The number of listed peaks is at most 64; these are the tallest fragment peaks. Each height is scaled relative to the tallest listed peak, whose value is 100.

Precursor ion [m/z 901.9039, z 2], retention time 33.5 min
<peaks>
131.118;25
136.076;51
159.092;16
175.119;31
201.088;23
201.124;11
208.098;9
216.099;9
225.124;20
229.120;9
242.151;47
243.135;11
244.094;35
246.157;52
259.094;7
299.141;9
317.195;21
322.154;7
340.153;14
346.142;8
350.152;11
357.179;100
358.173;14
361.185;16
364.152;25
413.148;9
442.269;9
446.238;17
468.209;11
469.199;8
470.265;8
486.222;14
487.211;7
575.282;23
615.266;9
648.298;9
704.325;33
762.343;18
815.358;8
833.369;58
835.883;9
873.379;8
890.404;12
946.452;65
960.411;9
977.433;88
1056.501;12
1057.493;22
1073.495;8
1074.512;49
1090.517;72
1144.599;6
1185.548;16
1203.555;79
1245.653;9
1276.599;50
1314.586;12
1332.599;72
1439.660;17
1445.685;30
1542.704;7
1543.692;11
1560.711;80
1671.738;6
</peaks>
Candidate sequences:
  EAYYWLSQNTADDAR	very high, 99%
Mods: none | Calculated mass: 1801.7907 Da | Precursor mass error: +1.4 ppm | Matched intensity: 33% | Source protein: dolichyl-diphosphooligosaccharide--protein glycotransferase (Stt3B, Q7KN63) | Residues: 561-575
Ion assignments: 136.076 is imm Y, 159.092 is imm W, 175.119 is y1+, 201.088 is b2+, 246.157 is y2+, 346.142 is b3-H2O+, 361.185 is y3+, 364.152 is b3+, 648.298 is y6+, 762.343 is y7+, 873.379 is y8-NH3+, 890.404 is y8+, 960.411 is y9-NH3+, 977.433 is y9+, 1073.495 is y10-NH3+, 1090.517 is y10+, 1276.599 is y11+, 1439.660 is y12+

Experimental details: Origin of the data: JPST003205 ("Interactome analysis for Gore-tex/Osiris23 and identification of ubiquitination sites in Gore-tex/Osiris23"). Species of origin: Drosophila melanogaster. The study asks how the ER protein Gore-tex/Osiris23 (Gox) drives nanopore formation in Drosophila olfactory hair cuticle through ER-phagy and endocytosis. Affinity purification mass spectrometry of tagged Gox expressed in S2 cells was used to find interacting proteins, and a PTM analysis mapped Gox ubiquitination sites. The digest was prepared with trypsin.